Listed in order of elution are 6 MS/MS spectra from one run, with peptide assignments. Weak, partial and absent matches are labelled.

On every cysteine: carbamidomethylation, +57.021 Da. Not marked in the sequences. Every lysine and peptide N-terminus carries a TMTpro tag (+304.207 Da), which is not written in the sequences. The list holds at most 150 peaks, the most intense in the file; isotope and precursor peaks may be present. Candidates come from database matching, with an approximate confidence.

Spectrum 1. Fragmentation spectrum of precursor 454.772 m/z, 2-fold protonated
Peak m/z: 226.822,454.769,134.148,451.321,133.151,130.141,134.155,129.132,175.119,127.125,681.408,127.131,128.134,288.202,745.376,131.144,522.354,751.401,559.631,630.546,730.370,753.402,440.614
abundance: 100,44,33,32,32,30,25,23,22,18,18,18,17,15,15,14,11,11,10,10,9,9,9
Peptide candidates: no reliable match
Neutral mass: 907.529 Da

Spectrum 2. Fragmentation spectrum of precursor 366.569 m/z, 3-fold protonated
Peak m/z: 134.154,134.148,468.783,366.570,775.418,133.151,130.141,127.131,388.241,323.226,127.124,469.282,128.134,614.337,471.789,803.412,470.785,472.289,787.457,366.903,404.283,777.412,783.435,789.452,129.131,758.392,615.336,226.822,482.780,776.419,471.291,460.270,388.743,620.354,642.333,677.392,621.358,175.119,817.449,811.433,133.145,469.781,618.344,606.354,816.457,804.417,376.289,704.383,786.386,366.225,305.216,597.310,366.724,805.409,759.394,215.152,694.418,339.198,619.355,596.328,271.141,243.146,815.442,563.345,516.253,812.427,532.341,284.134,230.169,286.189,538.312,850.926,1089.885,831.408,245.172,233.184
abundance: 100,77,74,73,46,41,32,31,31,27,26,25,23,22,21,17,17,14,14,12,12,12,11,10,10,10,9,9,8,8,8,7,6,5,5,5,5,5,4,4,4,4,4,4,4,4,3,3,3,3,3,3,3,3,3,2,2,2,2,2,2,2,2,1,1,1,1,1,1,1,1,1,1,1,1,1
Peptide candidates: no peptide assigned
Neutral mass: 1096.685 Da

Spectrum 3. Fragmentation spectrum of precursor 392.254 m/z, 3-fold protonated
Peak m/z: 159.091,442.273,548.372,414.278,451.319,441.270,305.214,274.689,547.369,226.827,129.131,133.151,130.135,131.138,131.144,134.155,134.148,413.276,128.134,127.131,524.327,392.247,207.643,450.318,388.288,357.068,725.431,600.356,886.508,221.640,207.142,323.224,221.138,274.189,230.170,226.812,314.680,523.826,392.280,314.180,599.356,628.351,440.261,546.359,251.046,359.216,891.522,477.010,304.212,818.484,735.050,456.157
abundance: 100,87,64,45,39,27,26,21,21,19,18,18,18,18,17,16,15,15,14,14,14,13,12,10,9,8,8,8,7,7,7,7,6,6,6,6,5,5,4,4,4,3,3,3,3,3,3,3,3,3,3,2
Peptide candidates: no confident match
Neutral mass: 1173.740 Da

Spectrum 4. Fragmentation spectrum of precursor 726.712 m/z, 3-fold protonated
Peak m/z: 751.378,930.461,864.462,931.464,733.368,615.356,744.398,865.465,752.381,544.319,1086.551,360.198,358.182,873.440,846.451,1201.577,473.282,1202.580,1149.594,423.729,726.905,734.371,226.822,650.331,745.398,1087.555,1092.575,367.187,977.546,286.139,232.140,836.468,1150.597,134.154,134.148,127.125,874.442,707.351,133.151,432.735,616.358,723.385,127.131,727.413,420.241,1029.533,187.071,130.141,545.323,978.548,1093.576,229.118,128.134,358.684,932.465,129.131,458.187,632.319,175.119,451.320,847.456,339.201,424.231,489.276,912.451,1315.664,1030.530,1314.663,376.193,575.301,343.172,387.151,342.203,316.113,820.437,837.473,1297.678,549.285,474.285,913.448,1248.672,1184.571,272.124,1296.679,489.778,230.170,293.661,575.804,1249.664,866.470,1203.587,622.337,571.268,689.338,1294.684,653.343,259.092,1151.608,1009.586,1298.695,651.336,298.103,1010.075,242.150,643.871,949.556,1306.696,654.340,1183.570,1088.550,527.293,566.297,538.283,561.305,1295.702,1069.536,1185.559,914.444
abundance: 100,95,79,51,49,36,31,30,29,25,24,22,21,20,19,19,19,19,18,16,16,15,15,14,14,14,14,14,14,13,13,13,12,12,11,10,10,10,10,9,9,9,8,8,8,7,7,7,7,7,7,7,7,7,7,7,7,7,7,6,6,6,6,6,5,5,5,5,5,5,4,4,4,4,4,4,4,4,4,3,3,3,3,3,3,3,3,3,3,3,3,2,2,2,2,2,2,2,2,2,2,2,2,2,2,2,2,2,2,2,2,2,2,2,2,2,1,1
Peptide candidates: unidentified
Neutral mass: 2177.114 Da

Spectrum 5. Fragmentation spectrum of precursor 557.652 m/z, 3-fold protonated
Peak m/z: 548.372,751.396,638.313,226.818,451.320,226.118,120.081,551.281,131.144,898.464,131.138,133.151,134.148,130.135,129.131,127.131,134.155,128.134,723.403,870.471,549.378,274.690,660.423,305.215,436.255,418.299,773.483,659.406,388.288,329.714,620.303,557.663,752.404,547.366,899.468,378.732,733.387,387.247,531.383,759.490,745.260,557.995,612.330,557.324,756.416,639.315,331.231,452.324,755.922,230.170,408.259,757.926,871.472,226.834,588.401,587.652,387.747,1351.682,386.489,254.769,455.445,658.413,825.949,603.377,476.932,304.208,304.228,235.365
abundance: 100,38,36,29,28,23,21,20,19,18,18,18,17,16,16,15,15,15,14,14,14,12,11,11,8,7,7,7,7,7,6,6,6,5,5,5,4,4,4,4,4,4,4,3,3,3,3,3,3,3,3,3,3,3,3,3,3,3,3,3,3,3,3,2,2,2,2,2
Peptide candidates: no reliable match
Neutral mass: 1669.934 Da

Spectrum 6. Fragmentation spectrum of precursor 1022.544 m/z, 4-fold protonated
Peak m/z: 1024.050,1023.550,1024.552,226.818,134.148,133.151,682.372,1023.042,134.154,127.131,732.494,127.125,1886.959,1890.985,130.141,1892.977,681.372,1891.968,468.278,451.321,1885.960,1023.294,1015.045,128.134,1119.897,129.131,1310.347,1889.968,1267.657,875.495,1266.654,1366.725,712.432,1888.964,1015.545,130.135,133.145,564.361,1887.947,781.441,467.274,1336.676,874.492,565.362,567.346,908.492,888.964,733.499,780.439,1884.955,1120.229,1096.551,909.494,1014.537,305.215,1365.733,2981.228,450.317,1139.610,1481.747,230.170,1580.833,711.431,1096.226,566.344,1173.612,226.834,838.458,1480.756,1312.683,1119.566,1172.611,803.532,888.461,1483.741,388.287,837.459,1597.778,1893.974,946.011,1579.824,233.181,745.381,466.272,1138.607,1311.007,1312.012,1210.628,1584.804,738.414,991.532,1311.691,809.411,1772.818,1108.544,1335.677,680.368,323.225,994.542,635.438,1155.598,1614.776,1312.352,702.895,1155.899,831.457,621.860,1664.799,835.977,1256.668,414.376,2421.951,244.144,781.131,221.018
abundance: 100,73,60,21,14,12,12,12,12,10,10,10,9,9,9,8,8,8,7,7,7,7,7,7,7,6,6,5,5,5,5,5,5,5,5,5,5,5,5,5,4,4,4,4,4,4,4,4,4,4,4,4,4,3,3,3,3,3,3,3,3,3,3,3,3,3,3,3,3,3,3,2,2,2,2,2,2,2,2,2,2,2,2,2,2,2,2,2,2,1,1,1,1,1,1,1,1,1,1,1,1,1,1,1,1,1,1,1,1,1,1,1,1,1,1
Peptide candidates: no confident match
Neutral mass: 4086.147 Da

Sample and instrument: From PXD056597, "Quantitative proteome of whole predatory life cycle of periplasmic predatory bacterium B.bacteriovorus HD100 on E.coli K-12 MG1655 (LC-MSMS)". Sample origin: Bdellovibrio bacteriovorus HD100. Experimental condition: strain: HD100 and K-12 MG1655; material: cell pellet; genotype: wild type; medium: Ca/HEPES buffer. The digestion used trypsin. The mass spectrometer was Orbitrap Fusion Lumos.